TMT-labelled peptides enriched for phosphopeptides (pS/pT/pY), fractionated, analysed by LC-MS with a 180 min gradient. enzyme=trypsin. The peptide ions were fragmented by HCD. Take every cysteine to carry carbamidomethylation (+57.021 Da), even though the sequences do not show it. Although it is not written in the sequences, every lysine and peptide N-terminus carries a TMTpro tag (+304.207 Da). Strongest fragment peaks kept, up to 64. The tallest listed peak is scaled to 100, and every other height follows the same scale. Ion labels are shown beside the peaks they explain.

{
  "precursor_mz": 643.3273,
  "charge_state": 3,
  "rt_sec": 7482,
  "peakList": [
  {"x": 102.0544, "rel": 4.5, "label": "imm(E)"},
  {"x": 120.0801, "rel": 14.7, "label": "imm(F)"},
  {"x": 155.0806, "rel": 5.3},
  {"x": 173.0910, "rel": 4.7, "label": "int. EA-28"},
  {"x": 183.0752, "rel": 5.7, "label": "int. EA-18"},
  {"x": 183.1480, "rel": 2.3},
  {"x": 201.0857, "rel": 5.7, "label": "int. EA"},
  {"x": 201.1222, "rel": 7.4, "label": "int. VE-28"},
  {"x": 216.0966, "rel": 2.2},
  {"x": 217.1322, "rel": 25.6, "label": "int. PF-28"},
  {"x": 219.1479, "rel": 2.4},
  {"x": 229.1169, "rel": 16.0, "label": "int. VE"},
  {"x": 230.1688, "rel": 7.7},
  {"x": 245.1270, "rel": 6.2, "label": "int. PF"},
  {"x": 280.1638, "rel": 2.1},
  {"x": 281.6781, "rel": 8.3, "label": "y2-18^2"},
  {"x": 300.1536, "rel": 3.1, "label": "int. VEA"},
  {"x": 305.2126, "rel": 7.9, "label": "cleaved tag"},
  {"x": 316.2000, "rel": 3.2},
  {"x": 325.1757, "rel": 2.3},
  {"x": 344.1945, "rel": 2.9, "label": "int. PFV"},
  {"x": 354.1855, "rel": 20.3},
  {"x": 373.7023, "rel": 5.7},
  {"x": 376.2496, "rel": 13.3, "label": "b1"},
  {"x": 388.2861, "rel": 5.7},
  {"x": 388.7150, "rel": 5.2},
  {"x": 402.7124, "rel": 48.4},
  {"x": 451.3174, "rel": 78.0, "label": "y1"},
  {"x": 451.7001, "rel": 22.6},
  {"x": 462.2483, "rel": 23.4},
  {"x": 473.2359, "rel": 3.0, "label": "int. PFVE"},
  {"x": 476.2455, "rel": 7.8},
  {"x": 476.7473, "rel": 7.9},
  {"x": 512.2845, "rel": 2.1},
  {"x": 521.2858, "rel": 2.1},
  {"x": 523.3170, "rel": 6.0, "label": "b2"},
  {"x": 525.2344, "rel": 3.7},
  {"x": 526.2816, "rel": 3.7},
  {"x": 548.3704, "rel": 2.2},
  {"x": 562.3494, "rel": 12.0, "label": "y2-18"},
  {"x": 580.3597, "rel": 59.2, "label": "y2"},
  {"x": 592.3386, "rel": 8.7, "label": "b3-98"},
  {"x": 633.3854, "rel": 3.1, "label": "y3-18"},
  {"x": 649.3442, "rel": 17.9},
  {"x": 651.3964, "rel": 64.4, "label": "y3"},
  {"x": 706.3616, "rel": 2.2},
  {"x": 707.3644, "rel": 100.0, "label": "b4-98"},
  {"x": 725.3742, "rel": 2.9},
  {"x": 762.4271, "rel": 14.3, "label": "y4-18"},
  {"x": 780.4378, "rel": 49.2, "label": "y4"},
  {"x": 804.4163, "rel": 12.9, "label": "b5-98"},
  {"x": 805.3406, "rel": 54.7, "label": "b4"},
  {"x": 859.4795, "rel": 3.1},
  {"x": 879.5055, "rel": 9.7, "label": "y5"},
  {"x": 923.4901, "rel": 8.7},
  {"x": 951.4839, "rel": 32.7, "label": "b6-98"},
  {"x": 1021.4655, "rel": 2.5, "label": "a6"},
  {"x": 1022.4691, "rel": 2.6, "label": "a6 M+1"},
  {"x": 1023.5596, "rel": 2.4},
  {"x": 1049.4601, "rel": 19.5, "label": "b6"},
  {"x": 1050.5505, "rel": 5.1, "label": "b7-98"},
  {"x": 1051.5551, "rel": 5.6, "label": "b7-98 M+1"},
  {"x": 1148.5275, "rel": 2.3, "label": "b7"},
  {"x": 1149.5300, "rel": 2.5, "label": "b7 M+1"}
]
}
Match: AFS[+79.9663]DPFVEAEK
Probability: 99%
Modifications: phosphorylation on S3; Calculated monoisotopic mass: 1926.9625 Da; Mass error: -1.3 ppm; Matched intensity: 75%; Observed mass: 1926.960 Da; Order taken from the database: S3-D4, P5-F6